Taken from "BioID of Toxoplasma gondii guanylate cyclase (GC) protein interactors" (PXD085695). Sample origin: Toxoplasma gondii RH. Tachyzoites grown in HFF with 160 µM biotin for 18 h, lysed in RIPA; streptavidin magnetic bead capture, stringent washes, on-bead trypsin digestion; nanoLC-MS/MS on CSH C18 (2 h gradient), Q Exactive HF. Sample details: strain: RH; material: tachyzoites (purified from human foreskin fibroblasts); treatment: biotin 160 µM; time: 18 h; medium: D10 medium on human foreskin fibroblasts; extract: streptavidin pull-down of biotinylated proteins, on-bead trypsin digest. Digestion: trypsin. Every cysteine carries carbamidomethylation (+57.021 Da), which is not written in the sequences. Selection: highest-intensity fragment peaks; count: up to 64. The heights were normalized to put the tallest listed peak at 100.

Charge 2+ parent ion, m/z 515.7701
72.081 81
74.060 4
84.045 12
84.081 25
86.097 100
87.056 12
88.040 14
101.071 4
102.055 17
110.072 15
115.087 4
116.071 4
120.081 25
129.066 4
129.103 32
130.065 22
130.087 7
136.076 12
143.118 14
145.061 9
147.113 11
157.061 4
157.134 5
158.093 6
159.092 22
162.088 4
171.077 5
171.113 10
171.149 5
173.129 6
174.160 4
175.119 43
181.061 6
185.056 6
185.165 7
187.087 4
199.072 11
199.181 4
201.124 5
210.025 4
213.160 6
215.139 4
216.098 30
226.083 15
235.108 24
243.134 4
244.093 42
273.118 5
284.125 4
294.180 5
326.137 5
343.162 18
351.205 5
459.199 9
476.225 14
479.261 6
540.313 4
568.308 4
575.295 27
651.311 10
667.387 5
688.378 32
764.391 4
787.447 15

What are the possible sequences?
NEVIVWDR (confidence 0.99)

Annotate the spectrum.
m/z 72.08: immonium V
m/z 84.05: immonium E-H2O
m/z 86.10: immonium L/I
m/z 87.06: a1
m/z 88.04: immonium D
m/z 102.06: immonium E
m/z 158.09: y1-NH3
m/z 159.09: immonium W
m/z 175.12: y1
m/z 185.17: internal VI-CO
m/z 213.16: internal VI
m/z 216.10: a2
m/z 226.08: b2-H2O
m/z 244.09: b2
m/z 273.12: y2-NH3
m/z 326.14: b3-NH3
m/z 343.16: b3
m/z 459.20: y3-NH3
m/z 476.23: y3
m/z 575.30: y4
m/z 688.38: y5
m/z 787.45: y6

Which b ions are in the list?
b2 and b3.